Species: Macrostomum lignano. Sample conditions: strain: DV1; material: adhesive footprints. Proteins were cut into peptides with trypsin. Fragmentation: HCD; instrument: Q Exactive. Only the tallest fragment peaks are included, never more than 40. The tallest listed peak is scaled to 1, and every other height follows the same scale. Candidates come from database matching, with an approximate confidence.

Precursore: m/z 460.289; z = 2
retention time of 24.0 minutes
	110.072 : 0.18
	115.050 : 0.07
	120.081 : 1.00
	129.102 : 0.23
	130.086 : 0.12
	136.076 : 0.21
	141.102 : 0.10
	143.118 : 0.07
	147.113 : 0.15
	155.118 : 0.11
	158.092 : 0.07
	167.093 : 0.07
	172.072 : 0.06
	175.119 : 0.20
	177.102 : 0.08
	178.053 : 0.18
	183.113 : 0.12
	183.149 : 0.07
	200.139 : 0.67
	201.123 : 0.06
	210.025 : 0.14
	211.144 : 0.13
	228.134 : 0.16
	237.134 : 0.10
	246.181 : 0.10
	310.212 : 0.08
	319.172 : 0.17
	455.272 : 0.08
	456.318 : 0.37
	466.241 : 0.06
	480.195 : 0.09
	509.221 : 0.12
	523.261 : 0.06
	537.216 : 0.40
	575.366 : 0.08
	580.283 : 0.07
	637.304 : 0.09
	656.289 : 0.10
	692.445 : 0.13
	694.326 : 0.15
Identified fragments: immonium H at 110.072, y1-H2O at 129.102, y1-NH3 at 130.086, y1 at 147.113, a2 at 200.139, b2 at 228.134, y2 at 246.181, int PLV at 310.212, y4 at 456.318, y6 at 692.445
Suggested sequence: NIVHPLVK
Assignment confidence: confident, 99%
Modified residues: none | Molecular formula: C43H74N12O10 | Theoretical neutral mass: 918.5651 Da | Intensity explained: 34% | Bonds covered: 4 of 7 | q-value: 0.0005 | Observed mass: 918.563 Da | Order not shown by the fragments: N1-I2, V3-H4, P5-L6